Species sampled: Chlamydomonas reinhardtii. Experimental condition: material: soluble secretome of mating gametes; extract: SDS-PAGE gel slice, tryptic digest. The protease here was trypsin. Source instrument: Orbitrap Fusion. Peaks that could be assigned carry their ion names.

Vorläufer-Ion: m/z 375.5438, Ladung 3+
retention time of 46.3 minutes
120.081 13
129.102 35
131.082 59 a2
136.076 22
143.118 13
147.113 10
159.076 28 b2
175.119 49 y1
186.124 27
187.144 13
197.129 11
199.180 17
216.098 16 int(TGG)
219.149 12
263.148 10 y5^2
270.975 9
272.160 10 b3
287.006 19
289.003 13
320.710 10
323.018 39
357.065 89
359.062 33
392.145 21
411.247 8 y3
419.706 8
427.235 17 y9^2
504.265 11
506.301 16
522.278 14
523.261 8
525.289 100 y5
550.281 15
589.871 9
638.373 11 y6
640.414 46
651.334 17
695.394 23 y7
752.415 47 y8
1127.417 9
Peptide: SALTGGLGGVHR, probability 0.99
PTMs: none | Chemical formula: C47H81N17O15 | Calculated mass: 1123.6098 Da | Precursor error: -0.2 ppm | Bond coverage: 8 of 11 | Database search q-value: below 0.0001 | Source protein: THIF-type NAD/FAD binding fold domain-containing protein (CHLRE_09g408550v5, A0A2K3DFH6) | Position in protein: 227-238 | Organism: Chlamydomonas reinhardtii | Observed mass: 1123.610 Da | Order not shown by the fragments: S1-A2, V10-H11